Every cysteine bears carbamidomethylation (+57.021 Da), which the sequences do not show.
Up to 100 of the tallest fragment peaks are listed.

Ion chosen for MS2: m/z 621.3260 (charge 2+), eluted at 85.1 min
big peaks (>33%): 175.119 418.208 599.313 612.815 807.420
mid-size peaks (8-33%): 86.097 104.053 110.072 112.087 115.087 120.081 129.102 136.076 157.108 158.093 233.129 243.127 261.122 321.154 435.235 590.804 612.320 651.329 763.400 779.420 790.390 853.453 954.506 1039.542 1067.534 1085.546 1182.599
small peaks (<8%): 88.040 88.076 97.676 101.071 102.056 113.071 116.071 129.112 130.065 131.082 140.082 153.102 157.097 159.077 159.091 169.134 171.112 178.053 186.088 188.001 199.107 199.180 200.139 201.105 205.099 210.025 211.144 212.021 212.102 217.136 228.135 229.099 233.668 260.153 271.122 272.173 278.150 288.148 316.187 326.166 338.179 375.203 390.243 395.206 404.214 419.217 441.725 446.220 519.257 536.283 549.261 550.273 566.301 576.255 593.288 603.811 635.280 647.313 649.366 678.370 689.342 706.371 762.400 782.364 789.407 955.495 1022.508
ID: RMTGFLTPYR
Conf.: 99%
Molecular formula: C56H88N16O14S; Calculated mass: 1240.6387 Da; Bond coverage: 9 of 9; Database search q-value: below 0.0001; Protein match: Uncharacterized protein (LtaPh_3535400, A0A640KU25); Organism: Leishmania tarentolae; Precursor neutral mass: 1240.637 Da
Peak labels:
86.097	Imm-L/I
104.053	Imm-M
112.087	Imm-R-NH3
120.081	Imm-F
129.112	a1
131.082	int(TG-CO)
136.076	Imm-Y
157.108	y1-H2O
158.093	y1-NH3
159.077	int(TG)
171.112	int(TP-CO)
175.119	y1
199.107	int(TP)
205.099	int(GF)
233.129	int(PY-CO)
260.153	a2
261.122	int(PY)
271.122	b2-NH3
288.148	b2
321.154	y2-NH3
338.179	y2
395.206	b7-H2O²⁺
404.214	b7²⁺
418.208	y3-NH3
435.235	y3
446.220	b4
519.257	y4-NH3
536.283	y4
576.255	b5-NH3
593.288	b5
612.320	p-H2O²⁺
612.815	p-NH3²⁺
649.366	y5
689.342	b6-NH3
706.371	b6
779.420	a7
789.407	b7-H2O
790.390	b7-NH3
807.420	b7
853.453	y7
954.506	y8
1039.542	a9
1067.534	b9
1085.546	y9

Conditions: The study covers Leishmania tarentolae and Trypanosoma cruzi cruzi. Proteins precipitated in cold ammonium acetate/methanol, digested with trypsin, analysed by nanoLC-MS/MS on a Q Exactive Plus with EASY-nanoLC 1000, label-free. Peptides were generated by digestion with trypsin. Fragmentation used: HCD.